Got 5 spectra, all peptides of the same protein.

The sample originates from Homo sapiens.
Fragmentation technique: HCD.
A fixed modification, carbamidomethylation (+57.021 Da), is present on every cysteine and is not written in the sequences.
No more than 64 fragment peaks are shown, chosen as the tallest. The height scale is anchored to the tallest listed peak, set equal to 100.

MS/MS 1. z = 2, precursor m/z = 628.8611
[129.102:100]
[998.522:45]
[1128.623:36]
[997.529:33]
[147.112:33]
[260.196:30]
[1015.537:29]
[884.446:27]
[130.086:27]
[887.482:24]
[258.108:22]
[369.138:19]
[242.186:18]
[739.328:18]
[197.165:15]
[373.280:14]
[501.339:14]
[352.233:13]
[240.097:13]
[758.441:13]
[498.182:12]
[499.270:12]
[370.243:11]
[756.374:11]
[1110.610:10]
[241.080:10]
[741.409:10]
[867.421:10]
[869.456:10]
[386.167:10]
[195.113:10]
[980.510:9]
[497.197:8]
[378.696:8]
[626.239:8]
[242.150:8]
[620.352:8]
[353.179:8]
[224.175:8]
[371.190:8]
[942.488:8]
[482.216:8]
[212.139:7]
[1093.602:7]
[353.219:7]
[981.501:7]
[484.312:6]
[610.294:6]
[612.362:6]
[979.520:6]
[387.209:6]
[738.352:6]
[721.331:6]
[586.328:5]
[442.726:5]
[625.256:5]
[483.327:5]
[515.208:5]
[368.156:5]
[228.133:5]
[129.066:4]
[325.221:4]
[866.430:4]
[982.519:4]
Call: KLQEQEQLLK [confident]
Fragment assignments: y1 = 147.112; y2 = 260.196; y3 = 373.280; y4 = 501.339; y6 = 758.441; y7 = 887.482; y8 = 1015.537; y9 = 1128.623; b2 = 242.186; b3 = 370.243; b6 2+ = 378.696; b7 = 884.446; b7 2+ = 442.726; b8 = 997.529; b8 2+ = 499.270; b9 = 1110.610; y1-H2O = 129.102; y1-NH3 = 130.086; y4-H2O = 483.327; y4-NH3 = 484.312; y6-NH3 = 741.409; y8-NH3 = 998.522; b2-H2O = 224.175; b3-H2O = 352.233; b3-NH3 = 353.219; b7-H2O = 866.430; b7-NH3 = 867.421; b8-H2O = 979.520; b8-NH3 = 980.510; precursor-NH3 2+ = 620.352; internal-QE-H2O = 240.097; internal-LQ = 242.150; internal-QE = 258.108; internal-LQE-H2O = 353.179; internal-QEQ-H2O = 368.156; internal-LQE = 371.190; internal-QEQ = 386.167; internal-QEQE = 515.208

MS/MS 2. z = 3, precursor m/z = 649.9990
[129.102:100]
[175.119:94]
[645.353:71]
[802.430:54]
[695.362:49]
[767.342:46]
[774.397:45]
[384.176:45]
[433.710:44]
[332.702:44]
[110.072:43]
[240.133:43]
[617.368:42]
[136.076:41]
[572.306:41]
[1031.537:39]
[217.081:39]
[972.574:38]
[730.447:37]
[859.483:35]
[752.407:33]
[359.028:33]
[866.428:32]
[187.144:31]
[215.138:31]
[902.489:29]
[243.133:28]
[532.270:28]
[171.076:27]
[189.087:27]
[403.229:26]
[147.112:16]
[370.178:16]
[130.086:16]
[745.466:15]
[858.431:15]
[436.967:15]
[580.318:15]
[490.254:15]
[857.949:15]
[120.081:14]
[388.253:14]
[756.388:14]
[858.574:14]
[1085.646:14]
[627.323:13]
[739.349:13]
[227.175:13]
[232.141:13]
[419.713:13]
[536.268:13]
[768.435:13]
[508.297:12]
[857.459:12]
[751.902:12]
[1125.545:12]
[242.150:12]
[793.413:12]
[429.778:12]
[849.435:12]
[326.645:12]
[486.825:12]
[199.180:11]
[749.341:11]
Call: TDQTLTEKEKEIEVER [confident]
Fragment assignments: y1 = 175.119; y3 = 403.229; y4 = 532.270; y5 = 645.353; y6 = 774.397; y7 = 902.489; y8 = 1031.537; y9 2+ = 580.318; y11 2+ = 695.362; y12 2+ = 751.902; y13 2+ = 802.430; b2 = 217.081; y6-H2O = 756.388; y14-H2O 2+ = 857.459; y14-NH3 2+ = 857.949; a2 = 189.087

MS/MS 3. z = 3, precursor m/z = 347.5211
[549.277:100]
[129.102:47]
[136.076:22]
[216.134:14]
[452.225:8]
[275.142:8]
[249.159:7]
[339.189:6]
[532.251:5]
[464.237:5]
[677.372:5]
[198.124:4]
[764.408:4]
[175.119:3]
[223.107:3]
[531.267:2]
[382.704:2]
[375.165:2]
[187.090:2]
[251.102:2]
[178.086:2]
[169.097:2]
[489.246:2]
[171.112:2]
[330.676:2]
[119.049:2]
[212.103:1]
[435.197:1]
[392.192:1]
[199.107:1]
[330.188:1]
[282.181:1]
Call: IYSKPGGYR [confident]
Fragment assignments: y1 = 175.119; y4 = 452.225; y5 = 549.277; y5 2+ = 275.142; y6 = 677.372; y6 2+ = 339.189; y7 = 764.408; y7 2+ = 382.704; y8 2+ = 464.237; y4-NH3 = 435.197; y5-NH3 = 532.251; y6-NH3 2+ = 330.676; a2 = 249.159; internal-SK-H2O = 198.124; internal-PGG = 212.103; internal-SK = 216.134; internal-YS-CO = 223.107; internal-YS = 251.102; internal-PGGY = 375.165; immonium Y = 136.076

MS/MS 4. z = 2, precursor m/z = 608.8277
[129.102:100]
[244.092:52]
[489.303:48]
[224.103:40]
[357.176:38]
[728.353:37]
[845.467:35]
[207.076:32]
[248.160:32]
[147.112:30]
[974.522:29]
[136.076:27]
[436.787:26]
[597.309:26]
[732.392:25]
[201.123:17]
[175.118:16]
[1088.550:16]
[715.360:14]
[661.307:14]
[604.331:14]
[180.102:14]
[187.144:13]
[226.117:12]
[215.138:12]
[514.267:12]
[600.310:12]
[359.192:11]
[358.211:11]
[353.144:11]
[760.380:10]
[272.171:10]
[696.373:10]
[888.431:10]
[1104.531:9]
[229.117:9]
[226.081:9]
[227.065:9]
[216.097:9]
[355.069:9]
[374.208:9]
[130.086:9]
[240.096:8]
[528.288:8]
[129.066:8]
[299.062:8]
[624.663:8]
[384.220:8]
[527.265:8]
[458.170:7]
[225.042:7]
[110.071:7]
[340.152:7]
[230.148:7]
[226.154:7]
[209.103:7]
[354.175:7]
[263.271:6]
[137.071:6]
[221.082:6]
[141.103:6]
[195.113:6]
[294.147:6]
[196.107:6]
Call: KNEIQDLQTK [confident]
Fragment assignments: y1 = 147.112; y2 = 248.160; y4 = 489.303; y5 = 604.331; y6 = 732.392; y7 = 845.467; y8 = 974.522; y9 = 1088.550; b6 = 728.353; y1-H2O = 129.102; y1-NH3 = 130.086; y2-H2O = 230.148; y3-H2O = 358.211; y3-NH3 = 359.192; y6-NH3 = 715.360; b2-NH3 = 226.117; b3-H2O = 354.175; b9-NH3 2+ = 527.265; precursor-NH3 2+ = 600.310; internal-NEI = 357.176

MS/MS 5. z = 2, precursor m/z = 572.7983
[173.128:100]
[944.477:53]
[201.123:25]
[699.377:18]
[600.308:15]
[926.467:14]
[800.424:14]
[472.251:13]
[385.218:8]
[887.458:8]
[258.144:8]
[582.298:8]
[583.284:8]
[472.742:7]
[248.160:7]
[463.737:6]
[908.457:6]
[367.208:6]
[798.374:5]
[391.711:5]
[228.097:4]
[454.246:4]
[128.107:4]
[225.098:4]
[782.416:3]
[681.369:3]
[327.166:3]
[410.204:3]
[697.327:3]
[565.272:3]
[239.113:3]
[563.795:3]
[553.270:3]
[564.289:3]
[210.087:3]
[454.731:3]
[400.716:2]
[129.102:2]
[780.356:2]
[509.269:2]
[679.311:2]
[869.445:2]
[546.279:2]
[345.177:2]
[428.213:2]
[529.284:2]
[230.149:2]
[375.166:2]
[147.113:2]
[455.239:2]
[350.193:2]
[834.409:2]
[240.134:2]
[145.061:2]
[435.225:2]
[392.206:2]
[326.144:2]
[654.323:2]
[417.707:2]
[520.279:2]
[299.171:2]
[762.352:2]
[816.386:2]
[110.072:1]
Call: SLGSTVQSHTK [confident]
Fragment assignments: y1 = 147.113; y2 = 248.160; y3 = 385.218; y4 = 472.251; y5 = 600.308; y6 = 699.377; y6 2+ = 350.193; y7 = 800.424; y7 2+ = 400.716; y8 = 887.458; y9 = 944.477; y9 2+ = 472.742; y10 2+ = 529.284; b2 = 201.123; b3 = 258.144; b4 = 345.177; y1-H2O = 129.102; y3-H2O = 367.208; y5-H2O = 582.298; y5-NH3 = 583.284; y6-H2O = 681.369; y7-H2O = 782.416; y7-H2O 2+ = 391.711; y7-NH3 2+ = 392.206; y8-H2O = 869.445; y8-H2O 2+ = 435.225; y9-H2O = 926.467; y9-H2O 2+ = 463.737; y10-H2O 2+ = 520.279; b3-H2O = 240.134; b4-H2O = 327.166; b5-H2O = 428.213; a2 = 173.128; a3 = 230.149; precursor-H2O 2+ = 563.795; precursor-NH3 2+ = 564.289; internal-GS = 145.061; internal-SH = 225.098; internal-HT = 239.113; internal-SHT = 326.144; immonium H = 110.072

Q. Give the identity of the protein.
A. Guanylate-binding protein 1 (GBP1, P32455).

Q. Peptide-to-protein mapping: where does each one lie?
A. SLGSTVQSHTK (66-76), IYSKPGGYR (426-434), TDQTLTEKEKEIEVER (478-493), KLQEQEQLLK (553-562), KNEIQDLQTK (573-582).

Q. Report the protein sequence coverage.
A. 9% coverage, from 56 of 592 residues.